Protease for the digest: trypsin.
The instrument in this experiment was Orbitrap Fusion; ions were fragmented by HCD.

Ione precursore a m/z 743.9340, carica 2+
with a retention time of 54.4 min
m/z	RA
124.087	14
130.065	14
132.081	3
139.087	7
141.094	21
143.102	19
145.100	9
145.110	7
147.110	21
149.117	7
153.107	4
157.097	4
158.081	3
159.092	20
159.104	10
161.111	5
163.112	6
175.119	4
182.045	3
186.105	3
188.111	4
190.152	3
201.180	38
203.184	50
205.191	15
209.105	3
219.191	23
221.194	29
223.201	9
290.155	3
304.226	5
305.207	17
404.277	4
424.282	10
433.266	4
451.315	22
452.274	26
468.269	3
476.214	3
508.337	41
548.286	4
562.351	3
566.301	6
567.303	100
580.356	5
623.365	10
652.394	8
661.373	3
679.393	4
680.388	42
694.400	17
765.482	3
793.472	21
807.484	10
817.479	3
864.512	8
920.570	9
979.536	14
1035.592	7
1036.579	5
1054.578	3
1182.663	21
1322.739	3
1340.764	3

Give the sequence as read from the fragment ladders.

Since the precursor at m/z 743.9340 has charge 2+, its neutral mass is 1485.853 Da.

Starting from water plus a proton (19.018), the y series reads from the C-terminus:
y1 451.315: +432.297 = K(+304.21)
y2 508.337: +57.022 = G
y3 623.365: +115.028 = D
y4 694.400: +71.035 = A
y5 807.484: +113.084 = L/I
y6 920.570: +113.086 = L/I
y7 1035.592: +115.022 = D
Whole peptide (MH+) minus the last y ion: 451.27 = F with the terminal +304.21

Starting from a proton (1.007), the b series reads from the N-terminus:
b1 452.274: +451.267 = F with the terminal +304.21
b2 567.303: +115.029 = D
b3 680.388: +113.085 = L/I
b4 793.472: +113.084 = L/I
b5 864.512: +71.040 = A
b6 979.536: +115.024 = D
Subtract the last b ion from the whole peptide (MH+, less water): 489.31 = a gap that fits G + K(+304.21) (order open)

Calculated mass 1485.865 Da; matched peptide [iTRAQ8plex]-FDIIADGK[iTRAQ8plex]. The masses do not tell L from I, so that choice is not read from the ladders.

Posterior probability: 99%
Peak labels: 424.282 = a1; 451.315 = y1; 452.274 = b1; 508.337 = y2; 567.303 = b2; 623.365 = y3; 652.394 = a3; 680.388 = b3; 694.400 = y4; 765.482 = a4; 793.472 = b4; 807.484 = y5; 864.512 = b5; 920.570 = y6; 979.536 = b6; 1035.592 = y7